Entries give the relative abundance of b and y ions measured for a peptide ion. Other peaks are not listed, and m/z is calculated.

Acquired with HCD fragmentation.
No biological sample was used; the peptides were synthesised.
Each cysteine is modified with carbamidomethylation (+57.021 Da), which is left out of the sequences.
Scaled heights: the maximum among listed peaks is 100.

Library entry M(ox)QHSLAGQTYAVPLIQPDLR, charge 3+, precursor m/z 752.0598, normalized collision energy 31
175.1190 (rel. 27) [y1]
276.1013 (rel. 2) [b2]
288.2030 (rel. 23) [y2]
314.6743 (rel. 1) [y5^2]
371.1711 (rel. 3) [b7^2]
403.2299 (rel. 2) [y3]
413.1602 (rel. 3) [b3]
435.2003 (rel. 6) [b8^2]
476.2847 (rel. 18) [y8^2]
485.7242 (rel. 23) [b9^2]
500.1922 (rel. 1) [b4]
500.2827 (rel. 9) [y4]
525.8190 (rel. 3) [y9^2]
602.7744 (rel. 15) [b11^2]
613.2762 (rel. 8) [b5]
628.3413 (rel. 16) [y5]
652.3086 (rel. 1) [b12^2]
684.3134 (rel. 5) [b6]
700.8350 (rel. 1) [b13^2]
741.3348 (rel. 3) [b7]
741.4254 (rel. 14) [y6]
757.3770 (rel. 3) [b14^2]
854.5094 (rel. 1) [y7]
869.3934 (rel. 10) [b8]
877.9484 (rel. 1) [b16^2]
926.4747 (rel. 1) [b17^2]
951.5622 (rel. 100) [y8]
970.4411 (rel. 21) [b9]
990.0391 (rel. 1) [y18^2]
1050.6306 (rel. 3) [y9]
1121.6677 (rel. 7) [y10]
1133.5044 (rel. 6) [b10]
1204.5415 (rel. 11) [b11]
1303.6100 (rel. 5) [b12]
1385.7787 (rel. 1) [y12]
1513.7468 (rel. 1) [b14]

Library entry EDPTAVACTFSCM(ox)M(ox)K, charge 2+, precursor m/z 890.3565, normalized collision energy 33
147.1128 (rel. 19) [y1]
245.0768 (rel. 32) [b2]
294.1482 (rel. 23) [y2]
342.1296 (rel. 10) [b3]
441.1836 (rel. 26) [y3]
514.2144 (rel. 100) [b5]
613.2828 (rel. 52) [b6]
684.3199 (rel. 19) [b7]
825.8351 (rel. 22) [y14^2]

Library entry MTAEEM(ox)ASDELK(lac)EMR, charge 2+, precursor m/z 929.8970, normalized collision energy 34
175.1190 (rel. 78) [y1]
233.0954 (rel. 30) [b2]
304.1326 (rel. 17) [b3]
306.1594 (rel. 35) [y2]
433.1751 (rel. 21) [b4]
435.2020 (rel. 22) [y3]
562.2177 (rel. 13) [b5]
635.3181 (rel. 30) [y4]
748.4022 (rel. 16) [y5]
877.4448 (rel. 38) [y6]
992.4717 (rel. 46) [y7]
1079.5038 (rel. 91) [y8]
1150.5409 (rel. 100) [y9]
1297.5763 (rel. 36) [y10]
1426.6189 (rel. 25) [y11]

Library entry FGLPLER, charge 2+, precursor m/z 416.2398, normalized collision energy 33
175.1190 (rel. 28) [y1]
205.0972 (rel. 27) [b2]
257.6528 (rel. 20) [y4^2]
304.1616 (rel. 7) [y2]
417.2456 (rel. 19) [y3]
514.2984 (rel. 100) [y4]
627.3824 (rel. 8) [y5]
684.4039 (rel. 34) [y6]

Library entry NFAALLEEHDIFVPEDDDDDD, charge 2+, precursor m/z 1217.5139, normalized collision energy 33
262.1186 (rel. 14) [b2]
333.1557 (rel. 21) [b3]
364.0987 (rel. 4) [y3]
404.1928 (rel. 11) [b4]
479.1256 (rel. 4) [y4]
517.2769 (rel. 13) [b5]
759.4036 (rel. 5) [b7]
888.4462 (rel. 7) [b8]
935.2748 (rel. 100) [y8]
1025.5051 (rel. 9) [b9]
1034.3433 (rel. 7) [y9]
1140.5320 (rel. 55) [b10]
1253.6161 (rel. 36) [b11]
1400.6844 (rel. 43) [b12]
1499.7529 (rel. 26) [b13]